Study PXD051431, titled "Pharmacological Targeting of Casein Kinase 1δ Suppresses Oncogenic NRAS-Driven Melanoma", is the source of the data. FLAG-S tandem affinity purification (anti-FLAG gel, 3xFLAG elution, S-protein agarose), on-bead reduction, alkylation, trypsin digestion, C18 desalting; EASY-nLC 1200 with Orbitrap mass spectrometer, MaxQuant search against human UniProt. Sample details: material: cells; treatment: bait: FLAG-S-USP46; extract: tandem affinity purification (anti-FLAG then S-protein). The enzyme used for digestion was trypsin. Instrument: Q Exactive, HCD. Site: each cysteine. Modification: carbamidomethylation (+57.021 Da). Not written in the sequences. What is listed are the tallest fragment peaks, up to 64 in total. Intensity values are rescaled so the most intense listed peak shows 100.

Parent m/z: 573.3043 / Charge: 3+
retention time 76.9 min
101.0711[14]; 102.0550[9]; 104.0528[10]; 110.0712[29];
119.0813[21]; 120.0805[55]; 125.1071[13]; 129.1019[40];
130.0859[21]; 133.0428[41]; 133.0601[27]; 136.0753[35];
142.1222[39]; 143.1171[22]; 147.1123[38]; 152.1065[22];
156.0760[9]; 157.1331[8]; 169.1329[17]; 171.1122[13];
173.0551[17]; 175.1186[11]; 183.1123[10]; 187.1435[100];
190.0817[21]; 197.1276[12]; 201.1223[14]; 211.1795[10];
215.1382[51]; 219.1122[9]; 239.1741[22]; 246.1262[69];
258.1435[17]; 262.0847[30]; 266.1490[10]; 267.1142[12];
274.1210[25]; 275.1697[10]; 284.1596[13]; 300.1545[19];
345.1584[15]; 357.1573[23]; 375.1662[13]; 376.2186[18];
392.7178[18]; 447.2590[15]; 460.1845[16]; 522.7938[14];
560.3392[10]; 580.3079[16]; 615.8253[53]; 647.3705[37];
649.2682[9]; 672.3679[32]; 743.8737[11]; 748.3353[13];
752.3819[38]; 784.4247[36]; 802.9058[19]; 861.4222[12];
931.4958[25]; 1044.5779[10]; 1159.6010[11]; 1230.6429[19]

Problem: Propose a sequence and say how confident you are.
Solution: LTCLADLFHSIATQK
Reliability: 99%

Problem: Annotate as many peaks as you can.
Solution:
101.0711 Q immonium
110.0712 H immonium
120.0805 F immonium
129.1019 y1-18
130.0859 y1-17
133.0428 C(cam) immonium
147.1123 y1
183.1123 SI-18 internal
187.1435 a2
197.1276 b2-18
201.1223 SI internal
215.1382 b2
246.1262 CL-28 internal
258.1435 y2-17
262.0847 TC internal
274.1210 CL internal
275.1697 y2
300.1545 LAD internal
345.1584 CLA internal
357.1573 b3-18
375.1662 b3
376.2186 y3
392.7178 y7^2
447.2590 y4
460.1845 CLAD internal
522.7938 y9^2
560.3392 y5
580.3079 y10^2
615.8253 y11^2
647.3705 y6
672.3679 y12^2
743.8737 y13-17^2
752.3819 y13^2
784.4247 y7
802.9058 y14^2
931.4958 y8
1044.5779 y9
1159.6010 y10
1230.6429 y11